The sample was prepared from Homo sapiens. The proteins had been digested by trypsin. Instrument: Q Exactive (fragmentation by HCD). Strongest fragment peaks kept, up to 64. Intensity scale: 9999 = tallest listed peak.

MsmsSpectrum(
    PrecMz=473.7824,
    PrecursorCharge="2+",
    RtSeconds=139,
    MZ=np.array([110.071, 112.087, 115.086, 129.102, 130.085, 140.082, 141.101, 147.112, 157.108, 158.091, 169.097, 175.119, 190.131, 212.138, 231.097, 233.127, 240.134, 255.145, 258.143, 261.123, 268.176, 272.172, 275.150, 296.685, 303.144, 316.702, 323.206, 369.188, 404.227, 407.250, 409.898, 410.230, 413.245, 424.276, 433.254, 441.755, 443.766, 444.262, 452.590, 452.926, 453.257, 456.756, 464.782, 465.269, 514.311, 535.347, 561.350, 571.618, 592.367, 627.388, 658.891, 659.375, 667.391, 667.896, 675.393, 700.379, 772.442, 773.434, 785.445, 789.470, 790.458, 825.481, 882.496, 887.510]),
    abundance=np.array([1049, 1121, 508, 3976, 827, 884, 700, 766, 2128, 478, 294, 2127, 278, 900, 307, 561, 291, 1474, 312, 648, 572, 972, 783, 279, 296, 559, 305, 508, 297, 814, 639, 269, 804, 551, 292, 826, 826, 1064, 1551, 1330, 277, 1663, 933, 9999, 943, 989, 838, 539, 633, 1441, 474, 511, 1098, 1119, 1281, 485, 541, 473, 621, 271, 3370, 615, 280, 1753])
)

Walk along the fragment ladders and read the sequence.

The precursor is at m/z 473.7824, its charge is 2+, and its neutral mass is 945.550 Da.

y series, C-terminal residue first, counted from water plus a proton (19.018):
y1 175.119: +156.101 = R
y2 272.172: +97.053 = P
y4 514.311: +242.139 = a gap consistent with E + L/I, or K + N
y5 627.388: +113.077 = L/I
y6 790.458: +163.070 = Y
Last y ion to whole peptide (MH+): 156.10 = R

With a proton (1.007) as the starting point, the b ladder from the N-terminus reads:
b ion 433.254: +432.247 = an unassigned stretch
b ion 561.350: +128.096 = K
b ion 675.393: +114.043 = N
b ion 772.442: +97.049 = P
Gap from the last b ion to MH+ - H2O: 156.10 = R

Answer: the peptide is RYIKNPR, with calculated mass 945.551 Da. Telling L from I takes more than these masses.

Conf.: 99%
Ions assigned: 175.119 [y1] | 272.172 [y2] | 514.311 [y4] | 627.388 [y5] | 790.458 [y6] | 433.254 [b3] | 561.350 [b4] | 675.393 [b5] | 772.442 [b6] | 157.108 [y1-H2O] | 158.091 [y1-NH3] | 255.145 [y2-NH3] | 369.188 [y3-NH3] | 773.434 [y6-NH3] | 303.144 [b2-NH3] | 464.782 [p-H2O++] | 465.269 [p-NH3++] | 112.087 [imm R-NH3]